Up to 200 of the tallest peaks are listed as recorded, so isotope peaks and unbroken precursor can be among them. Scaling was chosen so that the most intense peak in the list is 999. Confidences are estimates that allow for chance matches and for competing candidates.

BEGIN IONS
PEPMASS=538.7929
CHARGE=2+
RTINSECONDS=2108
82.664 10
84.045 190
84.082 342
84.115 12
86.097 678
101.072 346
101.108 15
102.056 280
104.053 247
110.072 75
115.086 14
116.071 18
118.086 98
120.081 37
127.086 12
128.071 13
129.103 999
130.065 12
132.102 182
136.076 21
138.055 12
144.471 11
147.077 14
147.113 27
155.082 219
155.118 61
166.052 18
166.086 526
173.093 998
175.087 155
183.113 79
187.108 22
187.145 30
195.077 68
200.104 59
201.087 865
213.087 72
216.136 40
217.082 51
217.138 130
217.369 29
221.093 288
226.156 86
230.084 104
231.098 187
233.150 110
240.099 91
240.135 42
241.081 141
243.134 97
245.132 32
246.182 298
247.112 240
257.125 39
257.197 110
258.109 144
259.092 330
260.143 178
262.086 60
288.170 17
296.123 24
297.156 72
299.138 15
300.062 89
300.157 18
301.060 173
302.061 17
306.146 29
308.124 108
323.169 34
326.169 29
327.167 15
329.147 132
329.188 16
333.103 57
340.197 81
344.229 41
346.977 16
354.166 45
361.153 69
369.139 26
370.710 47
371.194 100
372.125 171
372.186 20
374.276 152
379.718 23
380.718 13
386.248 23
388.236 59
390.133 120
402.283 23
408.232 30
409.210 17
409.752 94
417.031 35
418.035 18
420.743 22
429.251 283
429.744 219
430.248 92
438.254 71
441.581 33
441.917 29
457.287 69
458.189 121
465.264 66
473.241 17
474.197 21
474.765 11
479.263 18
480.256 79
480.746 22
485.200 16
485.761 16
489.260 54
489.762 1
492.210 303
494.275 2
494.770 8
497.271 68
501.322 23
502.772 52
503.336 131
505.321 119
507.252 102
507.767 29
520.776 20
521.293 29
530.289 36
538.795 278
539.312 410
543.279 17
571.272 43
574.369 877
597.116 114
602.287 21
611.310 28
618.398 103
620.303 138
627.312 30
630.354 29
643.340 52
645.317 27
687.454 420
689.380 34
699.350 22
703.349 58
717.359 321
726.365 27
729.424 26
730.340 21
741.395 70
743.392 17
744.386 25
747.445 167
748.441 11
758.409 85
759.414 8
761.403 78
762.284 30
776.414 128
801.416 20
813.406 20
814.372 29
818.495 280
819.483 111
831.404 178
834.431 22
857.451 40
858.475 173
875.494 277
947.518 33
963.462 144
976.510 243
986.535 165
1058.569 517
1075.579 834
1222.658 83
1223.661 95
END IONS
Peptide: EEMIATRKV
Confidence: 99%
Modifications: none
Calculated mass: 1075.5696 Da
Matched intensity: 27%
Bonds covered: 7 of 8
Taxon: Homo sapiens
Measured neutral mass: 1075.571 Da
Order not fixed by the main ion series: none
Peaks accounted for: 574.369 y5+; 86.097 imm L/I; 687.454 y6+; 84.082 imm K-NH3; 259.092 b2+; 246.182 y2+; 102.056 a1+; 818.495 y7+; 538.795 parent++; 104.053 imm M; 84.045 imm E-H2O; 231.098 a2+; 831.404 b7+; 372.125 b3-H2O+; 241.081 b2-H2O+; 503.336 y4+; 390.133 b3+; 118.086 y1+; 409.752 y7++; 480.256 b8++; 457.287 ATRK internal; 465.264 y8-H2O++; 344.229 y6++; 814.372 b7-NH3+; 402.283 y3+; 813.406 b7-H2O+; 101.108 imm K

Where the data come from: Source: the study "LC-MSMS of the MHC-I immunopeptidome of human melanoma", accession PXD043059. The sample is from Homo sapiens. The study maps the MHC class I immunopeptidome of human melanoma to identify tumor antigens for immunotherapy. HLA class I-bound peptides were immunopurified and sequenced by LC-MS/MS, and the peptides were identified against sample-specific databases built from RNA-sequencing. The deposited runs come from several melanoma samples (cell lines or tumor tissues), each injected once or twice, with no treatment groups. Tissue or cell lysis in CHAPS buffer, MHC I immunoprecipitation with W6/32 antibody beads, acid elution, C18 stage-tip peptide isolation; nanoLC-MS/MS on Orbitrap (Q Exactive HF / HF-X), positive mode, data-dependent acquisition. The sample: extract: MHC class I immunoprecipitated peptides. Undigested sample; no protease applied.